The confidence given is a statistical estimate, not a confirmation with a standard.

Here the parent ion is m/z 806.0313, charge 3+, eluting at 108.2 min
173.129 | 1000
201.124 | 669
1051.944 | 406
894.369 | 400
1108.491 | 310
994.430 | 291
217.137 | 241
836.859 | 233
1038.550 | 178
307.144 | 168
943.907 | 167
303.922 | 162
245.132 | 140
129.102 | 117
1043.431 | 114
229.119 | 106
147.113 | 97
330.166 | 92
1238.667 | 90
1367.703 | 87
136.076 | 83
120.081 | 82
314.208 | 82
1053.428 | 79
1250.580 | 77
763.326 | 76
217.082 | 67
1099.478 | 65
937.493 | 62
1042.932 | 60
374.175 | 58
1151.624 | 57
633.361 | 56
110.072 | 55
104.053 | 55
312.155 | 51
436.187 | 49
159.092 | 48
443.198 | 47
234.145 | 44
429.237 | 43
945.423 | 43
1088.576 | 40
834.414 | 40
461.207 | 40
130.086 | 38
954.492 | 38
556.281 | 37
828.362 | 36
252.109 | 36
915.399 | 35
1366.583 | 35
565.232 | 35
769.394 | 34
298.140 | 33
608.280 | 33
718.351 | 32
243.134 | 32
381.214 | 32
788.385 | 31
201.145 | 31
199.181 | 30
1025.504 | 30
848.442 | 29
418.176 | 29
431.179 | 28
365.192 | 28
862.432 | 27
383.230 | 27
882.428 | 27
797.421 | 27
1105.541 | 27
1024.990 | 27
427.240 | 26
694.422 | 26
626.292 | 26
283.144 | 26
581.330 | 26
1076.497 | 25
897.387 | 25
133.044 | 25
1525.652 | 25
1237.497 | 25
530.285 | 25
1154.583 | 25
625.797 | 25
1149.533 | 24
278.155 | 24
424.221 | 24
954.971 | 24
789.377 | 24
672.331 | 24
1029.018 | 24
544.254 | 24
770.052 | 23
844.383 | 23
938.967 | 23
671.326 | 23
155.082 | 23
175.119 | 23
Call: SLLDTVDFC[Carbamidomethyl]DTWERLEEC[Carbamidomethyl]K
Confidence in the match: 0.99
PTMs: carbamidomethylation on C9 and carbamidomethylation on C18; Theoretical neutral mass: 2415.0723 Da; Mass error: -0.1 ppm; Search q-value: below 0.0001; From protein: Aldo-keto reductase family 1 member C13 (Akr1c13, Q8VC28); Location: 137-155; Species: Mus musculus; Observed mass: 2415.072 Da
Peak assignments: 120.08 = imm(F) | 129.10 = y1-H2O | 130.09 = y1-NH3 | 133.04 = imm(C(cam)) | 147.11 = y1 | 159.09 = imm(W) | 173.13 = a2 | 201.12 = b2 | 217.08 = int. DT | 229.12 = int. LD | 243.13 = int. LE | 307.14 = y2 | 312.16 = int. LDT-H2O | 314.21 = b3 | 330.17 = int. LDT | 418.18 = y3-H2O | 429.24 = b4 | 431.18 = int. DTVD | 436.19 = y3 | 530.29 = b5 | 565.23 = y4 | 625.80 = y9^2 | 763.33 = y11^2 | 834.41 = y6 | 836.86 = y12^2 | 894.37 = y13^2 | 943.91 = y14^2 | 994.43 = y15^2 | 1042.93 = y16-H2O^2 | 1043.43 = y16-NH3^2 | 1051.94 = y16^2 | 1099.48 = y17-H2O^2 | 1108.49 = y17^2 | 1149.53 = y8 | 1250.58 = y9 | 1525.65 = y11
Probable co-eluting peptide: MLESITNELSLFSK, charge 2, m/z 806.42; its peaks: 234.15 = y2 | 245.13 = b2 | 374.18 = b3 | 381.21 = y3 | 461.21 = b4 | 581.33 = y5 | 789.38 = b7 | 937.49 = y8 | 1038.55 = y9 | 1151.62 = y10 | 1238.67 = y11 | 1367.70 = y12

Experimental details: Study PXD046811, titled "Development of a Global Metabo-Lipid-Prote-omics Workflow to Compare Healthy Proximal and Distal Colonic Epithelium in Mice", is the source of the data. The origin of the sample is Mus musculus. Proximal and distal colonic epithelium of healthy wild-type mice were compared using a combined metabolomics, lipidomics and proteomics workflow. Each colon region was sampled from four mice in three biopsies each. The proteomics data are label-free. Digestion was done with trypsin. Tandem mass spectra were obtained on Q Exactive HF-X by means of HCD fragmentation.